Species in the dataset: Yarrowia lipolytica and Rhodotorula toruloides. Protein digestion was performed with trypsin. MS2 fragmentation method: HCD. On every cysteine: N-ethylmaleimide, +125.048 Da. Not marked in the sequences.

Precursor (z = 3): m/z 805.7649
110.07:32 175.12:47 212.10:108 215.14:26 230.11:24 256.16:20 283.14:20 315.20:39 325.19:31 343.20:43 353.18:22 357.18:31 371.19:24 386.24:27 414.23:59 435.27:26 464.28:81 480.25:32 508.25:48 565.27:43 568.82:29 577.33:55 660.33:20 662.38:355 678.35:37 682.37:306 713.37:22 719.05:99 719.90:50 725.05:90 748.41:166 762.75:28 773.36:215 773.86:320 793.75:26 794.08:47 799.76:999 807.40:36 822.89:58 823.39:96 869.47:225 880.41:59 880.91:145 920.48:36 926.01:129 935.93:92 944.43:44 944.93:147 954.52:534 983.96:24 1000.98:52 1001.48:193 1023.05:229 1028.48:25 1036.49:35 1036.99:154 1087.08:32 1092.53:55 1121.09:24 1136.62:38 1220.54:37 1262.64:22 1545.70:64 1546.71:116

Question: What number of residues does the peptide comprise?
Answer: It has 22 residues.

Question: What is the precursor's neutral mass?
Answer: Evaluating 3 × (m/z − 1.00728) gives 2414.273 Da.

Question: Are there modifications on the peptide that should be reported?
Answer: Yes; deamidation on N10.

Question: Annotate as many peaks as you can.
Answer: y1 +R at 175.12; y8²⁺ at 464.28; y10²⁺ +PE at 577.33; y12²⁺ +GI at 662.38; y13²⁺ +N[Deamidated] at 719.90; y14²⁺ +G at 748.41; y16²⁺ +EL at 869.47; y17²⁺ +I at 926.01; y18²⁺ +G at 954.52; y19²⁺ +H at 1023.05; y19³⁺ at 682.37; y20²⁺ +Q at 1087.08; y20³⁺ at 725.05; y21³⁺ +I at 762.75; b3 +EIQ at 371.19; b4 +H at 508.25; b5 +G at 565.27; b5²⁺ at 283.14; b6 +I at 678.35; b7 +E at 807.40; b8 +L at 920.48; b10 +GN[Deamidated] at 1092.53; b12 +GI at 1262.64; b21²⁺ at 1121.09; y10-NH3 at 1136.62; y10-NH3²⁺ at 568.82; b3-H2O at 353.18; b9-H2O²⁺ at 480.25; a2 at 215.14; a3 at 343.20; precursor-H2O³⁺ at 799.76; int(ALA) at 256.16; Imm-H at 110.07

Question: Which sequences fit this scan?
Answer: EIQHGIELGN[Deamidated]GIPEMRPIALAR
How sure: almost certain, 99%